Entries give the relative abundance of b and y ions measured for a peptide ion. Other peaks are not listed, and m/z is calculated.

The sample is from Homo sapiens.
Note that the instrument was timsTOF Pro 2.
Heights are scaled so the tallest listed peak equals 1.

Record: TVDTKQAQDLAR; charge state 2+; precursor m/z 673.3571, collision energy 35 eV
mz:316.150 int:0.063 b3
mz:359.240 int:0.116 y3
mz:417.198 int:0.076 b4
mz:474.267 int:0.035 y4
mz:545.293 int:0.060 b5
mz:602.326 int:0.087 y5
mz:673.352 int:0.762 b6
mz:673.363 int:1.000 y6
mz:744.389 int:0.061 b7
mz:801.421 int:0.116 y7
mz:929.516 int:0.029 y8
mz:987.474 int:0.032 b9
mz:1030.564 int:0.091 y9
mz:1145.591 int:0.064 y10

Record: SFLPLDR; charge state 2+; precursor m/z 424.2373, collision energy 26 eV
mz:235.108 int:0.095 b2
mz:348.192 int:0.117 b3
mz:403.230 int:0.208 y3
mz:500.283 int:1.000 y4
mz:613.367 int:0.464 y5
mz:760.435 int:0.033 y6

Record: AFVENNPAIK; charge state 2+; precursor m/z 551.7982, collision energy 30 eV
mz:219.113 int:0.924 b2
mz:260.197 int:0.513 y2
mz:318.181 int:0.706 b3
mz:428.287 int:0.681 y4
mz:542.330 int:0.185 y5
mz:656.373 int:0.336 y6
mz:675.310 int:0.126 b6
mz:785.415 int:1.000 y7
mz:843.400 int:0.260 b8
mz:884.484 int:0.597 y8
mz:1031.552 int:0.252 y9

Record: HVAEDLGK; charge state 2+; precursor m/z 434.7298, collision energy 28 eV
mz:204.134 int:0.078 y2
mz:237.135 int:0.177 b2
mz:308.172 int:0.108 b3
mz:317.218 int:0.168 y3
mz:432.245 int:0.167 y4
mz:437.214 int:0.098 b4
mz:552.241 int:1.000 b5
mz:561.288 int:0.135 y5
mz:632.325 int:0.836 y6
mz:665.325 int:0.121 b6
mz:722.347 int:0.150 b7
mz:731.393 int:0.457 y7

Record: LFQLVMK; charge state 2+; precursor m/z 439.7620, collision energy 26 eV
mz:261.160 int:0.046 b2
mz:278.153 int:0.261 y2
mz:377.222 int:0.281 y3
mz:389.218 int:0.535 b3
mz:490.306 int:0.838 y4
mz:502.302 int:0.161 b4
mz:601.371 int:0.208 b5
mz:618.364 int:1.000 y5
mz:732.411 int:0.319 b6
mz:765.433 int:0.973 y6

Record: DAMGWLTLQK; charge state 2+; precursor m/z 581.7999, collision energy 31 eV
mz:318.112 int:0.523 b3
mz:375.133 int:0.605 b4
mz:489.303 int:0.523 y4
mz:561.213 int:0.477 b5
mz:602.387 int:0.771 y5
mz:674.297 int:0.220 b6
mz:775.344 int:0.495 b7
mz:788.466 int:0.642 y6
mz:845.488 int:1.000 y7
mz:976.528 int:0.615 y8

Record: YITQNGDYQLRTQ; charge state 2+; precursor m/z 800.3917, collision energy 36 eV
mz:277.155 int:0.178 b2
mz:378.202 int:0.314 b3
mz:404.225 int:1.000 y3
mz:506.261 int:0.296 b4
mz:517.309 int:0.174 y4
mz:620.304 int:0.174 b5
mz:645.368 int:0.399 y5
mz:792.352 int:0.296 b7
mz:808.431 int:0.235 y6
mz:923.458 int:0.347 y7
mz:955.416 int:0.371 b8
mz:980.480 int:0.197 y8
mz:1083.474 int:0.193 b9
mz:1094.522 int:0.122 y9
mz:1196.558 int:0.357 b10
mz:1222.581 int:0.155 y10
mz:1323.629 int:0.202 y11

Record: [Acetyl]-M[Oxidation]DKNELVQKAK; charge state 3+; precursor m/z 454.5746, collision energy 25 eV
mz:218.150 int:0.076 y2
mz:287.190 int:0.190 y5^2
mz:305.080 int:0.084 b2
mz:338.634 int:0.108 b5^2
mz:343.732 int:0.166 y6^2
mz:346.245 int:0.180 y3
mz:395.176 int:0.192 b6^2
mz:408.253 int:0.153 y7^2
mz:433.175 int:0.092 b3
mz:444.710 int:0.082 b7^2
mz:465.274 int:0.066 y8^2
mz:474.303 int:0.538 y4
mz:529.322 int:0.073 y9^2
mz:547.218 int:0.261 b4
mz:572.787 int:0.101 b9^2
mz:573.372 int:0.497 y5
mz:586.835 int:0.409 y10^2
mz:608.306 int:0.069 b10^2
mz:676.261 int:1.000 b5
mz:686.456 int:0.196 y6
mz:789.345 int:0.186 b6
mz:815.499 int:0.079 y7
mz:888.413 int:0.063 b7
mz:929.541 int:0.014 y8
mz:1016.472 int:0.061 b8

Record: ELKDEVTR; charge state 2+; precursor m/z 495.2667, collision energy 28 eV
mz:375.235 int:0.337 y3
mz:486.256 int:0.403 b4
mz:504.278 int:0.403 y4
mz:619.305 int:1.000 y5
mz:714.367 int:0.646 b6
mz:747.400 int:0.348 y6
mz:815.415 int:0.221 b7
mz:860.484 int:0.409 y7

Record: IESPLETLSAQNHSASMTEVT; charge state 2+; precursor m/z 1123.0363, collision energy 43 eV
mz:669.345 int:1.000 b6
mz:770.393 int:0.981 b7
mz:883.477 int:0.547 b8
mz:962.425 int:0.396 y9
mz:1076.468 int:0.264 y10
mz:1204.526 int:0.396 y11
mz:1362.595 int:0.509 y13